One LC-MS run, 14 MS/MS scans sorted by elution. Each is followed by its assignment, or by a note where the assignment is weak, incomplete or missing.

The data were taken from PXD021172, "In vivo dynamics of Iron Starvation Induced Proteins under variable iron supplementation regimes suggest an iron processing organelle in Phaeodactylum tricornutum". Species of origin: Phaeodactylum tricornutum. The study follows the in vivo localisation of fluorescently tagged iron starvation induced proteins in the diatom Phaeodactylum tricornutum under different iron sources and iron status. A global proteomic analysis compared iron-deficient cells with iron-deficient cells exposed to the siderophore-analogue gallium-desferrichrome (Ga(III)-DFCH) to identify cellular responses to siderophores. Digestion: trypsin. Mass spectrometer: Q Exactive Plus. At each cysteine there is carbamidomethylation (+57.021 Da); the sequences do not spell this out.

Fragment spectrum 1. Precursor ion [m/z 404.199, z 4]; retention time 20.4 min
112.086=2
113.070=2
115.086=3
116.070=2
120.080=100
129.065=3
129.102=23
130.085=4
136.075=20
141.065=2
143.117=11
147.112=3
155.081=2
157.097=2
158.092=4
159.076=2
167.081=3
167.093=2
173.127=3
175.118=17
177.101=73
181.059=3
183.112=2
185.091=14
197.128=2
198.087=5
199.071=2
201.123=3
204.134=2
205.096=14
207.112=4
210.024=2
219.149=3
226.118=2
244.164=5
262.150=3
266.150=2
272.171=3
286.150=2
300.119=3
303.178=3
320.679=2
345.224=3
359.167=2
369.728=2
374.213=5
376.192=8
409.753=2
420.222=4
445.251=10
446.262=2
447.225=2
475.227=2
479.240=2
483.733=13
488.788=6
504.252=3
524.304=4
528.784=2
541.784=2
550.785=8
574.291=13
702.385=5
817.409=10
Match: KTMPDKHDSVNDAR
ID confidence: 60%
Also possible: another sequence or form (40%)
Ion assignments: 112.09 is imm. R-NH3, 158.09 is y1-NH3, 175.12 is y1, 475.23 is y4, 574.29 is y5

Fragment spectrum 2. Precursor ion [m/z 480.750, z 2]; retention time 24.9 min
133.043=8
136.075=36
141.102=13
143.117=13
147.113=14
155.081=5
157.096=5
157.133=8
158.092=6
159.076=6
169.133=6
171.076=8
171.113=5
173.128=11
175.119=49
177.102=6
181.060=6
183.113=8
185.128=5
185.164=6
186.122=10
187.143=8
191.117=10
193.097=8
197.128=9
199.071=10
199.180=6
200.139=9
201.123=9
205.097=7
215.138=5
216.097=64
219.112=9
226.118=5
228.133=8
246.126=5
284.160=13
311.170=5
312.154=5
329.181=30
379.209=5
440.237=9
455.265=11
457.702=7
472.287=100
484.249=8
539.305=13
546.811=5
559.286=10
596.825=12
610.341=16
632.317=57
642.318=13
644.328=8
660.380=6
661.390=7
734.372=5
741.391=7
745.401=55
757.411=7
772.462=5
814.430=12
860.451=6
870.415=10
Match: TNLCPSIR
ID confidence: 99%
Also possible: nothing close
Ion assignments: 133.04 is imm. C(cam), 158.09 is y1-NH3, 173.13 is SI-CO internal, 175.12 is y1, 183.11 is SI-H2O internal, 199.07 is b2-NH3, 201.12 is SI internal, 216.10 is b2, 228.13 is y4-NH3++, 311.17 is b3-H2O, 312.15 is b3-NH3, 329.18 is b3, 455.27 is y4-NH3, 472.29 is y4, 632.32 is y5, 745.40 is y6

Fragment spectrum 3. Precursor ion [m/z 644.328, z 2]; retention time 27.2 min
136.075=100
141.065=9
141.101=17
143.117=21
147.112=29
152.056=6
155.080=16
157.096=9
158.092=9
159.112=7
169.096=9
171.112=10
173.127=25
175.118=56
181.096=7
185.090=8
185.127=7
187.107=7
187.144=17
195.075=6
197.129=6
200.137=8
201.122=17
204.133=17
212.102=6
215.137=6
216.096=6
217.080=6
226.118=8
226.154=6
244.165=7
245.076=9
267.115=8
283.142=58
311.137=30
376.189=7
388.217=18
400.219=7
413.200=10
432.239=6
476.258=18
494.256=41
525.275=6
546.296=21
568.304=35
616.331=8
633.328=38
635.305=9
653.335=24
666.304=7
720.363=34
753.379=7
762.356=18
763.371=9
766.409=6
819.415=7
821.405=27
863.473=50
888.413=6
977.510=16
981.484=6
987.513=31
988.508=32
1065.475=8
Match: YFNPIGAHPSGK
ID confidence: 99%
Also possible: nothing close
Ion assignments: 136.08 is imm. Y, 147.11 is y1, 187.11 is y2-NH3, 204.13 is y2, 283.14 is a2, 311.14 is b2, 388.22 is y4, 432.24 is y9++, 476.26 is PIGAH internal, 525.28 is y5, 653.34 is y7, 763.37 is b7, 766.41 is y8, 863.47 is y9, 977.51 is y10

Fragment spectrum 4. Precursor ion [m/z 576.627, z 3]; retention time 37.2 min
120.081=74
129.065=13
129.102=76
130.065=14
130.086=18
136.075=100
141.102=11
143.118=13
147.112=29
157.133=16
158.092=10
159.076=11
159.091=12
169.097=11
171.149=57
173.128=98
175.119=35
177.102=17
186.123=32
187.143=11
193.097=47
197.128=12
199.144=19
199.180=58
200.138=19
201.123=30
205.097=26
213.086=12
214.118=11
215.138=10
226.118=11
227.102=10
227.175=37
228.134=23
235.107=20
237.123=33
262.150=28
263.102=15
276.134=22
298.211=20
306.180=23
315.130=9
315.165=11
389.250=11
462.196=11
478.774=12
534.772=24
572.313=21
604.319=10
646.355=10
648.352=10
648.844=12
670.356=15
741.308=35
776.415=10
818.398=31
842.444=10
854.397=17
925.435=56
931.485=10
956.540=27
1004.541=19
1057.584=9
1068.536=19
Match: VVFGAADPETATFM[+15.9949]KK
ID confidence: 90%
Also possible: nothing close
Ion assignments: 120.08 is imm. F, 129.10 is y1-H2O, 130.09 is y1-NH3, 147.11 is y1, 171.15 is a2, 199.14 is b2, 534.77 is y9++, 670.36 is y5, 842.44 is y7, 1004.54 is y9-CH4SO, 1068.54 is y9

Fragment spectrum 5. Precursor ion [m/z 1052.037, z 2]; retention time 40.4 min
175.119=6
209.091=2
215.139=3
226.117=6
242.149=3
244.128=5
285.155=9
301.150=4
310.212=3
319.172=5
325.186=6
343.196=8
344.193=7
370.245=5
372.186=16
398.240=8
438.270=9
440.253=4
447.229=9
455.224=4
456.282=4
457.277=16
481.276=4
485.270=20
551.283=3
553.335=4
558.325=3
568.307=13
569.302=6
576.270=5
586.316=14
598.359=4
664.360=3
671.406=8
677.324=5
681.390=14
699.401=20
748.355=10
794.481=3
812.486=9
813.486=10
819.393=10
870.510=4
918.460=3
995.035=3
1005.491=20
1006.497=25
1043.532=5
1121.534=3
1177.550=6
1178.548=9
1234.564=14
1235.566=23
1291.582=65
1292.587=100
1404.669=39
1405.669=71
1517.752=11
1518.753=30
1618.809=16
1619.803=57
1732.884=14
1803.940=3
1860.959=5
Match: DKGAITIIGGGDSVAATEQSGR
ID confidence: 99%
Also possible: nothing close
Ion assignments: 175.12 is y1, 215.14 is IT internal, 226.12 is b2-H2O, 242.15 is GAI internal, 244.13 is b2, 285.16 is IGGG internal, 301.15 is b3, 319.17 is y3, 343.20 is GAIT internal, 344.19 is a4, 370.25 is KGAI internal, 372.19 is b4, 447.23 is y4, 457.28 is a5, 485.27 is b5, 558.33 is a6, 568.31 is b6-H2O, 576.27 is y5, 586.32 is b6, 671.41 is a7, 677.32 is y6, 681.39 is b7-H2O, 699.40 is b7, 748.36 is y7, 794.48 is b8-H2O, 812.49 is b8, 819.39 is y8, 918.46 is y9, 1005.49 is y10, 1006.50 is y10 M+1, 1177.55 is y12, 1234.56 is y13, 1291.58 is y14, 1292.59 is y14 M+1, 1404.67 is y15, 1517.75 is y16, 1618.81 is y17

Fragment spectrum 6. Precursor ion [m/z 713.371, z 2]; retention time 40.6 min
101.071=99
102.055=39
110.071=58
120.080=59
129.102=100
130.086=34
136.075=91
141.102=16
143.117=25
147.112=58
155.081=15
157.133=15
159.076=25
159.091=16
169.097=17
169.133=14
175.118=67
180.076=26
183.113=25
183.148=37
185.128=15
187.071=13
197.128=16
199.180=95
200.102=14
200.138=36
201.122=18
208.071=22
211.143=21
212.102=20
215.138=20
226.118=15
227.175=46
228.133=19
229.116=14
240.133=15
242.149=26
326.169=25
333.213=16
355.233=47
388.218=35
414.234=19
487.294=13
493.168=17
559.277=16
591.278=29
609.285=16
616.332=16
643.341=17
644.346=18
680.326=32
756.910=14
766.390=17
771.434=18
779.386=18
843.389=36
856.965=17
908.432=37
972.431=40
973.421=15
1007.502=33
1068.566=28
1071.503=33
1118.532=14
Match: LLQVEYAM[+15.9949]ESVK
ID confidence: 99%
Also possible: nothing close
Ion assignments: 101.07 is imm. Q, 102.06 is imm. E, 129.10 is y1-H2O, 130.09 is y1-NH3, 136.08 is imm. Y, 147.11 is y1, 199.18 is a2, 227.18 is b2, 333.21 is y3, 355.23 is b3, 591.28 is y5-H2O, 609.29 is y5, 616.33 is y6-CH4SO, 680.33 is y6, 779.39 is y7-CH4SO, 843.39 is y7, 908.43 is y8-CH4SO, 972.43 is y8, 1007.50 is y9-CH4SO, 1071.50 is y9

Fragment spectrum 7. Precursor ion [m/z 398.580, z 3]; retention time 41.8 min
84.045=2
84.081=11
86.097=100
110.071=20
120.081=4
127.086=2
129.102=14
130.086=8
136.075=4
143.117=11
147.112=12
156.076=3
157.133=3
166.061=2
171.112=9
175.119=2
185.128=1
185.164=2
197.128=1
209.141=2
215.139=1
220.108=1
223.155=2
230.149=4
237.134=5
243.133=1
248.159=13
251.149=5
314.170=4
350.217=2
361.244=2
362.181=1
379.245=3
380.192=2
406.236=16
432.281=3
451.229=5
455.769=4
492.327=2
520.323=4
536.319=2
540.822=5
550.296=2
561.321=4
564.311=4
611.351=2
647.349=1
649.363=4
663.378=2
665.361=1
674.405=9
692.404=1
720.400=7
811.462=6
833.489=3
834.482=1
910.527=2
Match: IGLVHLEAITK
ID confidence: 99%
Also possible: nothing close
Ion assignments: 84.05 is imm. E-H2O, 84.08 is imm. K-NH3, 86.10 is imm. L/I, 110.07 is imm. H, 129.10 is y1-H2O, 130.09 is y1-NH3, 143.12 is a2, 147.11 is y1, 157.13 is AI-CO internal, 171.11 is b2, 185.13 is AI internal, 197.13 is IT-H2O internal, 209.14 is VH-CO internal, 215.14 is IT internal, 223.16 is HL-CO internal, 230.15 is y2-H2O, 237.13 is VH internal, 243.13 is LE internal, 248.16 is y2, 251.15 is HL internal, 314.17 is LEA internal, 350.22 is LVH internal, 361.24 is y3, 362.18 is HLE-H2O internal, 380.19 is HLE internal, 406.24 is y7++, 432.28 is y4, 451.23 is HLEA internal, 455.77 is y8++, 492.33 is a5, 520.32 is b5, 540.82 is y10++, 561.32 is y5, 674.41 is y6, 811.46 is y7, 833.49 is b8, 910.53 is y8

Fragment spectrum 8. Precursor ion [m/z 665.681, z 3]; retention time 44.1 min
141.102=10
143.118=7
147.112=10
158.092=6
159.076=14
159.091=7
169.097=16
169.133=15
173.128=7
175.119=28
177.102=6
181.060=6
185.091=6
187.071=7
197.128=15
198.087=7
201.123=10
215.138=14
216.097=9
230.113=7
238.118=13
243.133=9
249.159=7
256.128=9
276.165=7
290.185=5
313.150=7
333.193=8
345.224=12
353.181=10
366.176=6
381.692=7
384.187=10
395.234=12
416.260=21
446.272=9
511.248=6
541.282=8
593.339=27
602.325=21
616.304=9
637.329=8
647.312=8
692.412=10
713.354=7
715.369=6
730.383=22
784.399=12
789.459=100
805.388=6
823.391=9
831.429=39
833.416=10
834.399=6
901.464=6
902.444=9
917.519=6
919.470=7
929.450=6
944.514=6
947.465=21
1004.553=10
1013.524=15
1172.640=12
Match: SAPPSAPSGAPASQPVFLGTR
ID confidence: 99%
Also possible: nothing close
Ion assignments: 141.10 is AP-CO internal, 158.09 is y1-NH3, 159.08 is b2, 169.10 is AP internal, 169.13 is PV-CO internal, 175.12 is y1, 185.09 is PS internal, 197.13 is PV internal, 198.09 is SQ-H2O internal, 216.10 is SQ internal, 238.12 is b3-H2O, 256.13 is b3, 276.17 is y2, 313.15 is SQP internal, 353.18 is b4, 384.19 is PASQ internal, 395.23 is y7++, 446.27 is y4, 511.25 is b6, 593.34 is y5, 692.41 is y6, 789.46 is y7, 805.39 is b10-H2O, 823.39 is b10, 902.44 is b11-H2O, 917.52 is y8, 1004.55 is y9, 1172.64 is y11

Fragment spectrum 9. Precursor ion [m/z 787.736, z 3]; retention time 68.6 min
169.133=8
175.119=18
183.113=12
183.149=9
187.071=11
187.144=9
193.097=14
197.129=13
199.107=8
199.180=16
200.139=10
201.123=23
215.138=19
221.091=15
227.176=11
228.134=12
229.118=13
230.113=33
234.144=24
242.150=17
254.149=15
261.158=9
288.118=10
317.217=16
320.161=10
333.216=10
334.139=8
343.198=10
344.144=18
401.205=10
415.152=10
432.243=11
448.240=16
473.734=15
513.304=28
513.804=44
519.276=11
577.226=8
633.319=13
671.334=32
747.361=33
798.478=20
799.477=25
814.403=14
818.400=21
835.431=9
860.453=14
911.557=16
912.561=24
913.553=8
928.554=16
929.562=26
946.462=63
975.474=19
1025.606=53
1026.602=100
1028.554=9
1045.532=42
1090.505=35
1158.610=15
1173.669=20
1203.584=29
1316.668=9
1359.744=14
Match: KIQADDFQVLLDDINNADVSK
ID confidence: 99%
Also possible: nothing close
Ion assignments: 234.14 is y2, 333.22 is y3, 344.14 is LDD internal, 448.24 is y4, 473.73 is b8++, 519.28 is y5, 633.32 is y6, 671.33 is b6, 747.36 is y7, 818.40 is b7, 860.45 is y8, 946.46 is b8, 975.47 is y9, 1045.53 is b9, 1090.51 is y10, 1158.61 is b10, 1203.58 is y11, 1316.67 is y12

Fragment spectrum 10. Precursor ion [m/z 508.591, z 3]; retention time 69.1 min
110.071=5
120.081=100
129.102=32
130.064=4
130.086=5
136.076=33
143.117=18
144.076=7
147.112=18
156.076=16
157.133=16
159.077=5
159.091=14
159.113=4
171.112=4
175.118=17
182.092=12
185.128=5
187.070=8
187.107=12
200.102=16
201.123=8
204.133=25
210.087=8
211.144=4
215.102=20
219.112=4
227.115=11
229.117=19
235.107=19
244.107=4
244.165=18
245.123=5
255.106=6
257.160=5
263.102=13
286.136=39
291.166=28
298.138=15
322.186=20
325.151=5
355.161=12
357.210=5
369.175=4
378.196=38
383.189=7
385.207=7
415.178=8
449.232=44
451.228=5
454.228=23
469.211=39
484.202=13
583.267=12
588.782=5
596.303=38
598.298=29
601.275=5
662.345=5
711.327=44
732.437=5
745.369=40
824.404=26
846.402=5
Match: VDAVESVLDFASSGK
ID confidence: 99%
Also possible: nothing close
Ion assignments: 120.08 is imm. F, 129.10 is y1-H2O, 130.09 is y1-NH3, 143.12 is AV-CO internal, 147.11 is y1, 159.08 is AS internal, 171.11 is AV internal, 187.07 is DA internal, 187.11 is a2, 201.12 is VE-CO internal, 204.13 is y2, 215.10 is b2, 219.11 is FA internal, 229.12 is VE internal, 235.11 is DF-CO internal, 263.10 is DF internal, 286.14 is b3, 291.17 is y3, 357.21 is a4, 378.20 is y4, 385.21 is b4, 415.18 is DAVE internal, 449.23 is y5, 583.27 is b6-H2O, 596.30 is y6, 601.28 is b6, 711.33 is y7, 824.40 is y8

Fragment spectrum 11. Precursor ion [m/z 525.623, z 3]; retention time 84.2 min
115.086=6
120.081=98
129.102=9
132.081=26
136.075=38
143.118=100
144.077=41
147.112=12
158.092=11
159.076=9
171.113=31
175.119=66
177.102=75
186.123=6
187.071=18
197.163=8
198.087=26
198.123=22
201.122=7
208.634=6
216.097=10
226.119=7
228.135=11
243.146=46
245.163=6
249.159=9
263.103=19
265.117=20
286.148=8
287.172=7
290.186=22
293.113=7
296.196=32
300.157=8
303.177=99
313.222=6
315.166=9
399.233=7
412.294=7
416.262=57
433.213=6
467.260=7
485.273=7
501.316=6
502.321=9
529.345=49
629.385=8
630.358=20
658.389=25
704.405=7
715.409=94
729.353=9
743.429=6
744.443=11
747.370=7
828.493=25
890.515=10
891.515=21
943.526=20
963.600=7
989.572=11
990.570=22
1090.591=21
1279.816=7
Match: GIGSAVFDIGELLGAR
ID confidence: 99%
Also possible: nothing close
Ion assignments: 120.08 is imm. F, 143.12 is a2, 158.09 is y1-NH3, 159.08 is SA internal, 171.11 is b2, 175.12 is y1, 187.07 is GE internal, 198.09 is GSA-H2O internal, 208.63 is y4++, 216.10 is GSA internal, 228.14 is b3, 263.10 is FD internal, 286.15 is y3-NH3, 287.17 is a4, 300.16 is IGE internal, 303.18 is y3, 315.17 is b4, 399.23 is y4-NH3, 416.26 is y4, 467.26 is b6-H2O, 485.27 is b6, 529.35 is y5, 658.39 is y6, 715.41 is y7, 729.35 is b8-H2O, 747.37 is b8, 828.49 is y8, 943.53 is y9, 1090.59 is y10

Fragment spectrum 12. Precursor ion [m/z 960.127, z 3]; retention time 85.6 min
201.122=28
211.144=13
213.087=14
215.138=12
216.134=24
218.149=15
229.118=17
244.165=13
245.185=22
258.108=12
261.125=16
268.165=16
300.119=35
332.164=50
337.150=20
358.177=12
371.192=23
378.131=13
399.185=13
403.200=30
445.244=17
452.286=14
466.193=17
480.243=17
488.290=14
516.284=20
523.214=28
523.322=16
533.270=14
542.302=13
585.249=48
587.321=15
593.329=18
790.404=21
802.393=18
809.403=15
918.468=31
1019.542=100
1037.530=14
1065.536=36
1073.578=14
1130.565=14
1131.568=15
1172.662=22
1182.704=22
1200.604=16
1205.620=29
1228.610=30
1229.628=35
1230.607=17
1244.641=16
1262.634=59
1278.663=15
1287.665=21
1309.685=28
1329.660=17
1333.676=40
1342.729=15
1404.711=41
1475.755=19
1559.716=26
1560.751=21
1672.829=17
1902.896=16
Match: YLRDIEQFYTTEITEM[+15.9949]PSDVADLL
ID confidence: 90%
Also possible: nothing close
Ion assignments: 245.19 is y2, 533.27 is b8++, 790.40 is b6, 918.47 is b7, 1065.54 is b8, 1200.60 is a9, 1228.61 is b9, 1329.66 is b10, 1559.72 is b12, 1672.83 is b13, 1902.90 is b15
Looks chimeric with: LAM[+15.9949]LAAAGWPLSELFDAK [z=2] - 218.15 is y2, 332.16 is b3, 445.24 is b4, 480.24 is y4, 516.28 is b5, 587.32 is b6, 593.33 is y5, 809.40 is y7, 1019.54 is y9, 1205.62 is y10, 1262.63 is y11, 1333.68 is y12, 1404.71 is y13, 1475.76 is y14

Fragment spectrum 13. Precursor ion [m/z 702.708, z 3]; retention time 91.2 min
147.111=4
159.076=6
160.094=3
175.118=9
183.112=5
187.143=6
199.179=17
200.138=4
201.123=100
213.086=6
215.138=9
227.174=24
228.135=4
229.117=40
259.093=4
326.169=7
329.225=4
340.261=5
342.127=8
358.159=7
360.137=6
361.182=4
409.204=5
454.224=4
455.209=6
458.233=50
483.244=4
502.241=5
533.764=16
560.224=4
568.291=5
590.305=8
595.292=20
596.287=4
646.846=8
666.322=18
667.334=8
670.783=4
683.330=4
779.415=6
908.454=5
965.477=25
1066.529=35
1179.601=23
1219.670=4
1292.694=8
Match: DLEETILLLTGEIAHPGER
ID confidence: 99%
Also possible: nothing close
Ion assignments: 159.08 is TG internal, 175.12 is y1, 187.14 is TI-CO internal, 199.18 is IL-CO internal, 201.12 is a2, 215.14 is TI internal, 227.17 is IL internal, 229.12 is b2, 259.09 is EE internal, 340.26 is ILL internal, 342.13 is EET-H2O internal, 358.16 is b3, 360.14 is EET internal, 361.18 is y3, 458.23 is y4, 483.24 is y9++, 533.76 is y10++, 590.31 is y11++, 595.29 is y5, 646.85 is y12++, 666.32 is y6, 683.33 is b6-H2O, 779.42 is y7, 908.45 is y8, 965.48 is y9, 1066.53 is y10, 1179.60 is y11, 1292.69 is y12

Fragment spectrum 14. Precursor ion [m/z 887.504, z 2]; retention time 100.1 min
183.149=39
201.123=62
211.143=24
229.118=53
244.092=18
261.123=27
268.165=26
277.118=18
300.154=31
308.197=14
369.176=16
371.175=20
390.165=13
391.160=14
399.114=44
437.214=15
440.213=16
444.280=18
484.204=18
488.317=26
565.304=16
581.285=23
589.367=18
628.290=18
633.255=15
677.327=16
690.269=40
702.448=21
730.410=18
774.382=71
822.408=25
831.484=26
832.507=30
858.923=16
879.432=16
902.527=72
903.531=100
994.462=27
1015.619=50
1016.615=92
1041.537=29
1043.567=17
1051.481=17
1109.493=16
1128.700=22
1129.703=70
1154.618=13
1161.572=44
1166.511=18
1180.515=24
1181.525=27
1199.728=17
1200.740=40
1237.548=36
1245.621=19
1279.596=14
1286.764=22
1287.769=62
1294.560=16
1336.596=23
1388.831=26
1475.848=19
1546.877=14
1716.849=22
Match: DIASTSALLAELTTLVR
ID confidence: 99%
Also possible: nothing close
Ion assignments: 201.12 is a2, 229.12 is b2, 300.15 is b3, 369.18 is b4-H2O, 488.32 is y4, 589.37 is y5, 628.29 is b7-H2O, 702.45 is y6, 831.48 is y7, 902.53 is y8, 1015.62 is y9, 1128.70 is y10, 1199.73 is y11, 1286.76 is y12